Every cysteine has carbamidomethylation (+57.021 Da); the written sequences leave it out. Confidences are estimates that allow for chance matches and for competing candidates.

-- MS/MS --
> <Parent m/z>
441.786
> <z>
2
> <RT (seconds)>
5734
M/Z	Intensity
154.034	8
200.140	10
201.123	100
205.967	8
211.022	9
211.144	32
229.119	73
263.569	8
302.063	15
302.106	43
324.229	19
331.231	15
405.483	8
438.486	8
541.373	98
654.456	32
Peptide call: DLIPLLAK 0.90
Modifications: none
Protein: Hydrolase (BSQ49_11555, A0A3S6QS78)
Species: Liquorilactobacillus hordei
Peak assignments: 331.231 [y3], 541.373 [y5], 654.456 [y6], 229.119 [b2], 200.140 [y2-H2O], 201.123 [a2], 211.144 [int(IP)], 324.229 [int(LIP)]

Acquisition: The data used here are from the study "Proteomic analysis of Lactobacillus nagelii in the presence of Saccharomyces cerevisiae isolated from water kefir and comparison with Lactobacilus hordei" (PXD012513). Label-free proteomics of water kefir lactic acid bacteria (Lactobacillus nagelii and Lactobacillus hordei) grown alone or in co-culture with Saccharomyces cerevisiae, to predict metabolic exchange between bacteria and yeast. Cultures were grown in water kefir medium for 10 h in triplicate; this dataset holds a single-culture L. hordei run. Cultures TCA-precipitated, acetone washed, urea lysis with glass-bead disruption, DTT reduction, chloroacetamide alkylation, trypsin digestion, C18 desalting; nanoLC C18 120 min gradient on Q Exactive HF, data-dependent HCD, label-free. Recorded for this sample: organism: Liquorilactobacillus hordei; strain: TMW 1.1822; material: whole culture cells; treatment: none (single culture); time: 10 hour; medium: water kefir medium. Digestion of the proteins employed trypsin. Run on Q Exactive HF, fragmented with HCD.